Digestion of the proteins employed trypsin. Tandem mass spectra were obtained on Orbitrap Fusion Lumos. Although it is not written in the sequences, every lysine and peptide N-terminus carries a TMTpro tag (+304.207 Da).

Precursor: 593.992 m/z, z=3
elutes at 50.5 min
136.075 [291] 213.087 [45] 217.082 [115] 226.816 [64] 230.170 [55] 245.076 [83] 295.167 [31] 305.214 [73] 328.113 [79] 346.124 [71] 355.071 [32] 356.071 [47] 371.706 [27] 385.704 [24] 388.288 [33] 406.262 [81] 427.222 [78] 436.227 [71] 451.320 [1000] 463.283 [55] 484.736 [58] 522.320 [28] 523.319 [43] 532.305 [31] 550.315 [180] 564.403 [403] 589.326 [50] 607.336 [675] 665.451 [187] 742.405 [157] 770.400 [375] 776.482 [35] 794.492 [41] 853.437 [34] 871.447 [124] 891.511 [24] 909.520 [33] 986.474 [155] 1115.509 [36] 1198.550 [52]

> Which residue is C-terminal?
The residue is lysine (K).

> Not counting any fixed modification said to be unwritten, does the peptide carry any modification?
No reportable modification.

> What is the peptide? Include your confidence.
TGSGYTDETLK (0.99)

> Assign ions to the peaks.
imm. Y (136.075); int(TD) (217.082); int(DE) (245.076); intact tag (305.214); int(TDE-H2O) (328.113); int(TDE) (346.124); b1 (406.262); y1 (451.320); b2 (463.283); a3 (522.320); b3-H2O (532.305); b3 (550.315); y2 (564.403); b4-H2O (589.326); b4 (607.336); y3 (665.451); a5 (742.405); b5 (770.400); y4-H2O (776.482); y4 (794.492); b6-H2O (853.437); b6 (871.447); y5-H2O (891.511); y5 (909.520); b7 (986.474); b8 (1115.509); b9-H2O (1198.550)